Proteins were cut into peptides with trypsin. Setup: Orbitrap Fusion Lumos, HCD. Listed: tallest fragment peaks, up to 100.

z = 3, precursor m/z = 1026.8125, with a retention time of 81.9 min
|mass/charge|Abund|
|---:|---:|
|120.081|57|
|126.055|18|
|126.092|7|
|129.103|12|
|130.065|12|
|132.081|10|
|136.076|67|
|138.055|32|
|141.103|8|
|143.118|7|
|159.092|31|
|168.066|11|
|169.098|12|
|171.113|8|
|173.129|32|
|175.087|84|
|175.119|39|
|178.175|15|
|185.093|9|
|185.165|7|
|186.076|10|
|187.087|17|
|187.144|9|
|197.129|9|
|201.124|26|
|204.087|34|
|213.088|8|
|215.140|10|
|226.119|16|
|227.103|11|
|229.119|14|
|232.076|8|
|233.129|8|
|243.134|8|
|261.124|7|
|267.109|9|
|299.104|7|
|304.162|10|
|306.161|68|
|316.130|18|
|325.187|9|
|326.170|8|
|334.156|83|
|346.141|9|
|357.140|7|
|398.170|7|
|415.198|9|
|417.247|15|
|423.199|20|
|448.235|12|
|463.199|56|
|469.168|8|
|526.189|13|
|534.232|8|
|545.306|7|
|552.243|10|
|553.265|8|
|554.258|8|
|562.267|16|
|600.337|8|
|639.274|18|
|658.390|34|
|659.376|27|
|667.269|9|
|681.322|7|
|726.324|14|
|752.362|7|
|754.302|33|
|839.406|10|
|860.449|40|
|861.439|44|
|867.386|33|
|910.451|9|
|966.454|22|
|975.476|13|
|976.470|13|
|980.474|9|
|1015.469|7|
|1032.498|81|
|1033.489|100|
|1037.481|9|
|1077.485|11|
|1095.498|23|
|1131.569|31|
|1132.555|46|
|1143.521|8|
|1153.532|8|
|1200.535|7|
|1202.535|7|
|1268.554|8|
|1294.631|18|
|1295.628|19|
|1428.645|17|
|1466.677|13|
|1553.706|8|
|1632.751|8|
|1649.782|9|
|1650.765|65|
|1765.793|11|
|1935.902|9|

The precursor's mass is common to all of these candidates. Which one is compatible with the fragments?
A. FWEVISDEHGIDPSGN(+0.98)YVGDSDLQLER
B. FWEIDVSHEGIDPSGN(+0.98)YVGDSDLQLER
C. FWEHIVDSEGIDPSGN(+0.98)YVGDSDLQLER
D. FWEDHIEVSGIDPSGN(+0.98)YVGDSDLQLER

Option A. The b and y ions that match come to 22 for A, 20 for B, 20 for C and 20 for D.

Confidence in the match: probable
Explained peaks: immonium F 120.081, immonium Y 136.076, internal GI-CO 143.118, immonium W 159.092, internal GI 171.113, internal IS-CO 173.129, y1 175.119, internal PS 185.093, internal IS 201.124, internal DP 213.088, internal LE-CO 215.140, internal EV 229.119, internal LE 243.134, internal EH 267.109, y2 304.162, a2 306.161, internal WE 316.130, internal IDP 326.170, b2 334.156, internal DPSG 357.140, internal WEV 415.198, y3 417.247, internal HGID 423.199, b3 463.199, internal SDEH 469.168, y4 545.306, b4 562.267, y5 658.390, y7 860.449, y8 975.476, y9-NH3 1015.469, y9 1032.498, y10 1131.569, b9 1143.521, b10 1200.535, y22²⁺ 1202.535, y11 1294.631, y11 iso1 1295.628, b12 1428.645, y13 1466.677, y14 1553.706, y15-H2O 1632.751, y15 1650.765, y16 1765.793, y18 1935.902